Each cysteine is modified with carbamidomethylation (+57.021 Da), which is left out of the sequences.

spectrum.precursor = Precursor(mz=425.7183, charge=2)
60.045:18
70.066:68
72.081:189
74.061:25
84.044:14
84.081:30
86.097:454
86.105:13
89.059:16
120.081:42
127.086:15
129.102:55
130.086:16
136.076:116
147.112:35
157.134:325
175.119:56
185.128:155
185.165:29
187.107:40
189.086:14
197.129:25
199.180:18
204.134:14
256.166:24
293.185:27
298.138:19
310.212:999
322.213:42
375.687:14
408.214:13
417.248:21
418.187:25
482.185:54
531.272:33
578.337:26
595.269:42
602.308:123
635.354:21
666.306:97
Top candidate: ALAIM[Oxidation]CR
How sure: firm
Modified residues: oxidation on M5
Formula: C34H63N11O10S2
Precursor error: +2.3 ppm
Intensity explained: 42%
Cleavages seen: 4 of 6
Organism: Homo sapiens
Neutral mass: 849.422 Da
Peak annotations:
60.045:18 ?
70.066:68 ?
72.081:189 ?
74.061:25 ?
84.044:14 ?
84.081:30 ?
86.097:454 L/I immonium
86.105:13 ?
89.059:16 ?
120.081:42 ?
127.086:15 ?
129.102:55 ?
130.086:16 ?
136.076:116 ?
147.112:35 ?
157.134:325 a2
175.119:56 y1
185.128:155 b2
185.165:29 ?
187.107:40 ?
189.086:14 ?
197.129:25 ?
199.180:18 ?
204.134:14 ?
256.166:24 b3
293.185:27 ?
298.138:19 y4++
310.212:999 ?
322.213:42 ?
375.687:14 ?
408.214:13 ?
417.248:21 ?
418.187:25 y3-CH4SO
482.185:54 y3
531.272:33 y4-CH4SO
578.337:26 ?
595.269:42 y4
602.308:123 y5-CH4SO
635.354:21 ?
666.306:97 y5

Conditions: The sample was obtained from Homo sapiens. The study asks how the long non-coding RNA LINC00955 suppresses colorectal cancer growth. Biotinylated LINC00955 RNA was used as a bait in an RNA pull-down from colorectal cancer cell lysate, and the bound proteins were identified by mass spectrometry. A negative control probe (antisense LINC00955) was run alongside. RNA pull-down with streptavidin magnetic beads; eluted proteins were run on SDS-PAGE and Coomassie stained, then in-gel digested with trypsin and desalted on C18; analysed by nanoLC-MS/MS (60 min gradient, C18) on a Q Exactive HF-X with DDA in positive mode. The proteins had been digested by trypsin. The technique used to fragment the peptides was HCD.